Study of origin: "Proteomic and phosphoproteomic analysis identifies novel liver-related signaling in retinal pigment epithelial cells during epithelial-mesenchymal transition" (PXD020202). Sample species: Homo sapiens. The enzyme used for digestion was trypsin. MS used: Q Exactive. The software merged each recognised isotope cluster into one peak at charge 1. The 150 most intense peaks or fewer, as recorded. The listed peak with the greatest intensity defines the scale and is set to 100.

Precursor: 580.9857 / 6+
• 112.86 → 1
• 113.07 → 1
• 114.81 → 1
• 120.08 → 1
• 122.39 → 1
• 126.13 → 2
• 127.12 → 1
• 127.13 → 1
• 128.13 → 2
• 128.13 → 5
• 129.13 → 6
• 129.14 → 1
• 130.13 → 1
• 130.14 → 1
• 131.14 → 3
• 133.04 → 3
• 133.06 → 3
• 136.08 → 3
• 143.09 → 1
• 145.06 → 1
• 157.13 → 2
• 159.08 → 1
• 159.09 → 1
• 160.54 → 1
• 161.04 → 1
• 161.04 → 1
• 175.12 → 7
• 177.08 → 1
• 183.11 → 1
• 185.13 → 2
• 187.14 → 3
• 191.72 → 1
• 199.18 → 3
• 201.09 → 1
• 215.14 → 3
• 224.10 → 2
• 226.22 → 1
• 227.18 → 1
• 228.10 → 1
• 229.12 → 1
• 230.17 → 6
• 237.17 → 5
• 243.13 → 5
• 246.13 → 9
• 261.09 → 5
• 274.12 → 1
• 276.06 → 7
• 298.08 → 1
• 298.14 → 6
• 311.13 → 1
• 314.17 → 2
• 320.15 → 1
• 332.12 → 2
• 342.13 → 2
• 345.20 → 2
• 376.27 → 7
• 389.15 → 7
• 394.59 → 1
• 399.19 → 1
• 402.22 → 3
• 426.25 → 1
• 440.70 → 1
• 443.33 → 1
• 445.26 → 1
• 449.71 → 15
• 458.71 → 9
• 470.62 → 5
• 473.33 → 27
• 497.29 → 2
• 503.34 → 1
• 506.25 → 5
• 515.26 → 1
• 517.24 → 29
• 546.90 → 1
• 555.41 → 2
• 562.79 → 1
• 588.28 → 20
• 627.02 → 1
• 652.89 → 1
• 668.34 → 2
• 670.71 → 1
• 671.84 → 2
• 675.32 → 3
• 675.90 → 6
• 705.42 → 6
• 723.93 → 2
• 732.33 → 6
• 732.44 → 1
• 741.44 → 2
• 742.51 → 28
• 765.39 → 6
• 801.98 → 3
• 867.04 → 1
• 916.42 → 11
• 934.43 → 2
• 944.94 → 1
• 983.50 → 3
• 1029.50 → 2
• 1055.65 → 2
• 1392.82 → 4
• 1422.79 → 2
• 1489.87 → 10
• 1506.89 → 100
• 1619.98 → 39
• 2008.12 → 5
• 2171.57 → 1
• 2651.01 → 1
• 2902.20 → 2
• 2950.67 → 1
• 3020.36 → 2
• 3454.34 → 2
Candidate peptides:
* (+229.16)-DGN(+0.98)ASGTTLLEALDC(+57.02)ILPPTRPTDK(+229.16)PLR - secure
Backbone bonds with an ion: 15 of 27; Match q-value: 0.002; Neutral mass: 3479.871 Da; Order not shown by the fragments: L9-L13, D14-C15, P19-R21, P22-D24, K25-L27
Peak annotations: 175.12 y1, 742.51 y4, 1055.65 y7, 705.42 y10 2+, 470.62 y10 3+, 1506.89 y11, 1619.98 y12, 867.04 y13 2+, 2008.12 y15, 345.20 b1, 402.22 b2, 517.24 b3, 588.28 b4, 675.32 b5, 732.33 b6, 934.43 b8, 1392.82 y10-NH3, 1489.87 y11-NH3, 801.98 y12-NH3 2+, 916.42 b8-H2O, 1029.50 b9-H2O, 145.06 int SG, 157.13 int AL-CO, 159.08 int AS, 185.13 int AL, 187.14 int TL-CO, 199.18 int LL-CO, 201.09 int EA, 215.14 int TL, 227.18 int LL, 229.12 int LD, 243.13 int LE, 246.13 int C(+57.02)I-CO, 274.12 int C(+57.02)I, 276.06 int DC(+57.02), 314.17 int LEA, 389.15 int LDC(+57.02), 668.34 int PTRPTD, 133.04 Imm-C(cam), 230.17 tag ion, 126.13 reporter, 127.12 reporter, 127.13 reporter, 128.13 reporter, 128.13 reporter, 129.13 reporter, 129.14 reporter, 130.13 reporter, 130.14 reporter, 131.14 reporter